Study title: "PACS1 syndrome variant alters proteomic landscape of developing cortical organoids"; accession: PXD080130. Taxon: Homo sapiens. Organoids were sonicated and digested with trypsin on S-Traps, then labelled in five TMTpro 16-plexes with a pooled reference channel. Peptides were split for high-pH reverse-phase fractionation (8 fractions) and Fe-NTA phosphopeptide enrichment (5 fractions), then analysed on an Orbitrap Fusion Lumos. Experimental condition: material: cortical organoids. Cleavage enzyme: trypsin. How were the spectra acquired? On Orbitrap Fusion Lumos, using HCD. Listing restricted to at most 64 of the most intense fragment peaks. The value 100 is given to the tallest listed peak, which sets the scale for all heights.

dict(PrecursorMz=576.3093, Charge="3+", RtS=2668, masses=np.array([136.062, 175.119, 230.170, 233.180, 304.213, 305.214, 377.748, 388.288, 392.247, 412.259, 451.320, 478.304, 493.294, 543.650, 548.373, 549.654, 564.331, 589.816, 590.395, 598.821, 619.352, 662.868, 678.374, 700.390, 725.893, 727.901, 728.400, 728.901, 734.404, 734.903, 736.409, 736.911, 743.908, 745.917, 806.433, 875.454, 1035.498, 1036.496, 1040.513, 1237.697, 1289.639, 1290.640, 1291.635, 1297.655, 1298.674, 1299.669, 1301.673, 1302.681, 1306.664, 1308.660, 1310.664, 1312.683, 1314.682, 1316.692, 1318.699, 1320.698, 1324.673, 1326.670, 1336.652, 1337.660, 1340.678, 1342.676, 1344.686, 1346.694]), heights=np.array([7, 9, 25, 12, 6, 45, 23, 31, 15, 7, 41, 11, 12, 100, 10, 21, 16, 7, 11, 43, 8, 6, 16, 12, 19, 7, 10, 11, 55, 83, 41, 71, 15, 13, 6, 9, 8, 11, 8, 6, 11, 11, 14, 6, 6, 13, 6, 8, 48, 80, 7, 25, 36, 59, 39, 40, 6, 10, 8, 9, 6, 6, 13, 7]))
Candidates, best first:
1. [TMTpro]-STANQS[Phospho]FRK[TMTpro], probability 99%
Chemical formula: C59[13C]14H122N17[15N]4O24P | Theoretical neutral mass: 1725.9060 Da | Precursor error: +0.0 ppm | Source protein: Rho-associated protein kinase 1 (ROCK1, Q13464) | Residues: 1336-1344 | Protein's organism: Homo sapiens | Residues the ladder does not order: none
Fragment matches:
mz,ion
304.213,y2^2
305.214,whole tag
377.748,y3^2
392.247,b1
412.259,y4-98^2
451.320,y1
493.294,b2
543.650,parent-98^3
564.331,b3
589.816,b8-98^2
590.395,y2-17
619.352,y8-98^2
678.374,b4
806.433,b5
875.454,b6-98
1237.697,y8-98